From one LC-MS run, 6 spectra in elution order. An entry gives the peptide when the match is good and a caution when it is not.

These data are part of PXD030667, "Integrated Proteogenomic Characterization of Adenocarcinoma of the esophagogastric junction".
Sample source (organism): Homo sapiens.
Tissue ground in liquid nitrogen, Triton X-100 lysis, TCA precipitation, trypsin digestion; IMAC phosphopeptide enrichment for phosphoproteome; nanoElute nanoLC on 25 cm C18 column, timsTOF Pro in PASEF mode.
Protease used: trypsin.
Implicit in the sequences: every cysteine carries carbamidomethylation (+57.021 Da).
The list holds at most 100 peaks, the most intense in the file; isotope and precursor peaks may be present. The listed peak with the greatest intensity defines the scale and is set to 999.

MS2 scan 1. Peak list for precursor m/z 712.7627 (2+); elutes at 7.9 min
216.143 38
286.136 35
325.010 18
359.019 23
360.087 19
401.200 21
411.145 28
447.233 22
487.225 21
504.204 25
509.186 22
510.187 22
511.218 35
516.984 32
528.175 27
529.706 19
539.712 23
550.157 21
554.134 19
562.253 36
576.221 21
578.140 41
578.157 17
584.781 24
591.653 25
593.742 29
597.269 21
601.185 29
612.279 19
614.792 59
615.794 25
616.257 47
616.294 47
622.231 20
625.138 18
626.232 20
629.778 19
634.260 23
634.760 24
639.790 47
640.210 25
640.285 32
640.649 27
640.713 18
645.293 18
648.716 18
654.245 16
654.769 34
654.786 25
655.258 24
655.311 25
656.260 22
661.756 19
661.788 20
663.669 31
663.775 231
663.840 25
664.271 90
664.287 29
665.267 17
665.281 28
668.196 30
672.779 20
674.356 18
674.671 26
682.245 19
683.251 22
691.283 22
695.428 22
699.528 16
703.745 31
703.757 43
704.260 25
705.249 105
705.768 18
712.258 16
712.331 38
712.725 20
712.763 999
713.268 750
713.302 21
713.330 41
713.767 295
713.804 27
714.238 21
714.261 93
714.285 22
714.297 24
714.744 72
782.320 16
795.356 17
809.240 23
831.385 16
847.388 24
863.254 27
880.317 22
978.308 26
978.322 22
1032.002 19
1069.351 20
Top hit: S[Phospho]RSS[Phospho]PSTDHYK
Confidence: weak, 50%
Next best: SRS[Phospho]S[Phospho]PSTDHYK (very weak, 30%); S[Phospho]RS[Phospho]SPSTDHYK (very weak, 15%)
Localization is not certain.
Matched peaks, taking the likeliest candidate:
712.763	parent++
713.268	parent++ isotope
713.767	parent++ 2nd isotope
663.775	parent-H3PO4++
664.271	parent-H3PO4++ isotope
703.757	parent-H2O++
578.140	b4+
562.253	y4+
286.136	internal PST
411.145	b3+
863.254	b7+
978.308	b8+
704.260	parent-H2O++ isotope
847.388	y7+
880.317	b8-H3PO4+
447.233	y3+
509.186	b9-H3PO4++
645.293	y5-H2O+

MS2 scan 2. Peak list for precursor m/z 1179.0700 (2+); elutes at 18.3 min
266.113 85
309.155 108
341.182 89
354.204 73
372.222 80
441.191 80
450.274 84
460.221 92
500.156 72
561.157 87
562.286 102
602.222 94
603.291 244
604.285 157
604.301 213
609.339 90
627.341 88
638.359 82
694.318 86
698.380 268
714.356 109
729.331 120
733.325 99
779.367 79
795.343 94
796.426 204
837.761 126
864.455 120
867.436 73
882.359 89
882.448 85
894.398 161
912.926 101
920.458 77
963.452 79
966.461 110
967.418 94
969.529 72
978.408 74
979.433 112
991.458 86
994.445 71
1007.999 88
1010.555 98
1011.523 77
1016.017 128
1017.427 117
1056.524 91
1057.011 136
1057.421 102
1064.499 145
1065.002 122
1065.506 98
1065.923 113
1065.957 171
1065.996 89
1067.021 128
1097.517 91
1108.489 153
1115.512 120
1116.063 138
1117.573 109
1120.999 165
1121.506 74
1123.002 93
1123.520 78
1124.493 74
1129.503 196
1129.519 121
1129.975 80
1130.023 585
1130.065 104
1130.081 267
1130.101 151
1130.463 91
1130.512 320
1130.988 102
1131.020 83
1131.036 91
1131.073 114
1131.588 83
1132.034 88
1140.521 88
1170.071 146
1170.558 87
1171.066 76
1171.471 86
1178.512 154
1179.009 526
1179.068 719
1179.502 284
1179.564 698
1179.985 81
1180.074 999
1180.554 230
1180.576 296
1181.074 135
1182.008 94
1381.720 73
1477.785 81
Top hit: TKPTQAAGPSSPQKPPT[Phospho]PEETK
Confidence: strong, 90%
Matched peaks:
1180.074	parent++ 2nd isotope
1179.068	parent++
1179.564	parent++ isotope
1180.576	parent++ 3rd isotope
698.380	b7+
1130.081	parent-H3PO4++
603.291	y5+
1170.071	parent-H2O++
1064.499	y20++
1057.011	b21-H3PO4++
1065.002	y20++ isotope
562.286	b12++
1065.506	y20++ 2nd isotope
1097.517	b21-NH3++
609.339	b6-H2O+
627.341	b6+
1170.558	parent-NH3++
1171.066	parent-NH3++ isotope
978.408	y8+

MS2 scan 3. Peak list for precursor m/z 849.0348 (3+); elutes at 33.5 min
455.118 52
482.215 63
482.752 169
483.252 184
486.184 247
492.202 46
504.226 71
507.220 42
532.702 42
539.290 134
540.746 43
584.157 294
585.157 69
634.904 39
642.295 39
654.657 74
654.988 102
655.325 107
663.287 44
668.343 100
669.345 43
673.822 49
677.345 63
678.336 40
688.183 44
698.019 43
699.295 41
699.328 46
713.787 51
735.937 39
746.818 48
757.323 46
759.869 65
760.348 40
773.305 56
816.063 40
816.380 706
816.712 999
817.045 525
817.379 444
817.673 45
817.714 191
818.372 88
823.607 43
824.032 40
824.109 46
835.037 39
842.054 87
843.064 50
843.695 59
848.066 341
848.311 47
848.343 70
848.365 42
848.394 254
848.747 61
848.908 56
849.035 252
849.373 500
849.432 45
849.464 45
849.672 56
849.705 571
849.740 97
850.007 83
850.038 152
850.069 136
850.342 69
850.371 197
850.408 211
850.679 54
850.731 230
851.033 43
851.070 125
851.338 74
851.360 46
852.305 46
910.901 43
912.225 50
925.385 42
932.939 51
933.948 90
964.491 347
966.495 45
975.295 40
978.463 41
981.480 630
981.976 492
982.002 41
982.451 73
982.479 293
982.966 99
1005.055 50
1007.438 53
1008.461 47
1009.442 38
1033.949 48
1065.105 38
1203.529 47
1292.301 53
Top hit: AS[Phospho]TDEPPADTQGMSIPAQPHASTR
Confidence: moderate, 65%
Next best: AST[Phospho]DEPPADTQGMSIPAQPHASTR (very weak, 25%)
Localization is not certain.
Matched peaks, taking the likeliest candidate:
816.712	parent-H3PO4+++ isotope
816.380	parent-H3PO4+++
981.480	y19++
817.045	parent-H3PO4+++ 2nd isotope
849.373	parent+++ isotope
981.976	y19++ isotope
817.379	parent-H3PO4+++ 3rd isotope
964.491	y9+
584.157	b5+
982.479	y19++ 2nd isotope
849.035	parent+++
486.184	b5-H3PO4+
483.252	y9++ isotope
482.752	y9++
539.290	y10++
668.343	y6+
585.157	b5+ isotope
1007.438	b20-H3PO4++
455.118	b4+
932.939	y18++
669.345	y6+ isotope

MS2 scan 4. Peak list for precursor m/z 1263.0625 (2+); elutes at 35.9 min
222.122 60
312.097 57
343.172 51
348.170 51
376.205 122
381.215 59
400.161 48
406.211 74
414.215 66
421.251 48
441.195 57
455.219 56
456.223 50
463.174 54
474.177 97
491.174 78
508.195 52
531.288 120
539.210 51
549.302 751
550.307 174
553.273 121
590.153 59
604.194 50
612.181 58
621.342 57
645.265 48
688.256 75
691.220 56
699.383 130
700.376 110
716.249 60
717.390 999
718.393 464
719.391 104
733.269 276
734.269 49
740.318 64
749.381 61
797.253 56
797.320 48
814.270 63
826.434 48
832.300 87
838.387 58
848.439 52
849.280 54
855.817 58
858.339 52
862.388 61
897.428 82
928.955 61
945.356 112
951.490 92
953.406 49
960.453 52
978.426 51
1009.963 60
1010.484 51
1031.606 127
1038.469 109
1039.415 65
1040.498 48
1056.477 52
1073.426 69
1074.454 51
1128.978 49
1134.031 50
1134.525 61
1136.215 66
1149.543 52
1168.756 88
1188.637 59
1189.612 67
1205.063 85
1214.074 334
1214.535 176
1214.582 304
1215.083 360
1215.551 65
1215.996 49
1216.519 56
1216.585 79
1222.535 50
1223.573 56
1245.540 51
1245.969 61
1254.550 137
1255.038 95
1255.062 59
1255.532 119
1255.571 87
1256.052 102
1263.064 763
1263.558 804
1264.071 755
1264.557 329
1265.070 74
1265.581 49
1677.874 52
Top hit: CVACQNPDKPS[Phospho]PSTSVPAPASFK
Confidence: moderate, 80%
Next best: CVACQNPDKPSPSTS[Phospho]VPAPASFK (very weak, 5%)
Localization is not certain.
Matched peaks, taking the likeliest candidate:
717.390	y7+
1263.558	parent++ isotope
1263.064	parent++
549.302	y5+
718.393	y7+ isotope
1215.083	parent-H3PO4++ 2nd isotope
1214.074	parent-H3PO4++
1214.582	parent-H3PO4++ isotope
733.269	b6+
550.307	y5+ isotope
1254.550	parent-NH3++
699.383	y7-H2O+
531.288	y5-H2O+
945.356	b8+
700.376	y7-NH3+
719.391	y7+ 2nd isotope
474.177	internal ACQN
1255.571	parent-NH3++ 2nd isotope
491.174	b4+
716.249	b6-NH3+
381.215	y3+
1188.637	y12+
1255.062	parent-NH3++ isotope
734.269	b6+ isotope
953.406	b17++

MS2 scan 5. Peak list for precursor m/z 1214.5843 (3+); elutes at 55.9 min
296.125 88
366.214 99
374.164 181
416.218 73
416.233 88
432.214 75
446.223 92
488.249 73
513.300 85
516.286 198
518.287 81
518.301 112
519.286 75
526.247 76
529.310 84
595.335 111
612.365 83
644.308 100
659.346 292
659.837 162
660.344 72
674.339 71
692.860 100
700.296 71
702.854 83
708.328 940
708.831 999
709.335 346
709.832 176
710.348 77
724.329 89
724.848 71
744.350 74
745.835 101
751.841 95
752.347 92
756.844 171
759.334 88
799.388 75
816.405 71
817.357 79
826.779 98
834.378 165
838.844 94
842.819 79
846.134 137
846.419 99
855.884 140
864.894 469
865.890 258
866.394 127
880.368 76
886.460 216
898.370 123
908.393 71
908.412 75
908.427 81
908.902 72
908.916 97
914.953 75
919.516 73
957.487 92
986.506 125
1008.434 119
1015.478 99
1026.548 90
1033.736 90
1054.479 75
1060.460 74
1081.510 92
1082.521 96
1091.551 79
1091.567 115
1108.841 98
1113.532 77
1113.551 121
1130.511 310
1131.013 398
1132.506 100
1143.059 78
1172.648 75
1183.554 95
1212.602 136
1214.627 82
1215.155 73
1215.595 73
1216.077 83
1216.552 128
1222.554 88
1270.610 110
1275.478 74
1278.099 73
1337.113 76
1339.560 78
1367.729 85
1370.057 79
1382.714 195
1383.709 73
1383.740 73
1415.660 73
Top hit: QVVSVVQDEEVGLPFEASPESPPPAS[Phospho]PDGVTEIR
Confidence: moderate, 75%
Next best: VQVSVVQDEEVGLPFEASPESPPPAS[Phospho]PDGVTEIR (very weak, 10%)
Two adjacent residues could be the other way round.
Matched peaks, taking the likeliest candidate:
708.831	y13++ isotope
708.328	y13++
864.894	y16++
1131.013	y21++ isotope
709.335	y13++ 2nd isotope
1130.511	y21++
659.346	y13-H3PO4++
886.460	y8+
1382.714	b13+
709.832	y13++ 3rd isotope
855.884	y16-H2O++
1212.602	b11+
1113.551	b10+
1008.434	y19++
595.335	b6-NH3+
908.916	y17++ isotope
751.841	y14++
1081.510	y21-H3PO4++
752.347	y14++ isotope
513.300	b5+
612.365	b6+
702.854	y14-H3PO4++
518.287	y4+
908.412	y17++
1383.709	b13+ isotope
1415.660	y13+

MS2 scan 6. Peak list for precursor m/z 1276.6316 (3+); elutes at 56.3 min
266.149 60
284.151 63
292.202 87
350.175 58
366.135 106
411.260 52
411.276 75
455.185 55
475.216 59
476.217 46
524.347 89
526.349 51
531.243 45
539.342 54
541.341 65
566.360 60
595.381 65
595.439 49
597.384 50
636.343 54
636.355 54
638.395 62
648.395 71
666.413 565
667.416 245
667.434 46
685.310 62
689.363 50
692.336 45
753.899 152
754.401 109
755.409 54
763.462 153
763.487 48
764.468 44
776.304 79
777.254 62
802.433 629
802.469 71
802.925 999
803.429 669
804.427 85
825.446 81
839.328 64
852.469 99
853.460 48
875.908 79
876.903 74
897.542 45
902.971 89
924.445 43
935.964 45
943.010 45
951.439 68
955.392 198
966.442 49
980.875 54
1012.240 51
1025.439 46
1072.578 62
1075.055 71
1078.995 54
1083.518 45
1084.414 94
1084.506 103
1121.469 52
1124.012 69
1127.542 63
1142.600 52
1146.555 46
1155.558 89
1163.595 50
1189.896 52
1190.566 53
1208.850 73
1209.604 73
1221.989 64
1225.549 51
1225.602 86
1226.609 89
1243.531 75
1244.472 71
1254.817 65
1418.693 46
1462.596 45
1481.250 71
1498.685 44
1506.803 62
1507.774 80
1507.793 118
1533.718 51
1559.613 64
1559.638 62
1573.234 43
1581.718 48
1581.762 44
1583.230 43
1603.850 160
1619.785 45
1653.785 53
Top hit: TPLVLAAPPPDS[Phospho]PPAEDVYDVPPPAPDLYDVPPGLR
Confidence: weak, 45%
Next best: TPLVLAAPPPDSPPAEDVY[Phospho]DVPPPAPDLYDVPPGLR (very weak, 15%)
Localization is not certain.
Matched peaks, taking the likeliest candidate:
802.433	y15++
666.413	b7+
667.416	b7+ isotope
1603.850	y15+
763.462	b8+
753.899	y14++
754.401	y14++ isotope
524.347	b5+
648.395	b7-H2O+
595.381	b6+
638.395	y6+
1506.803	y14+
266.149	internal APP
475.216	internal YDVP
411.260	b4+
1581.718	y29++
764.468	b8+ isotope
1573.234	y29-NH3++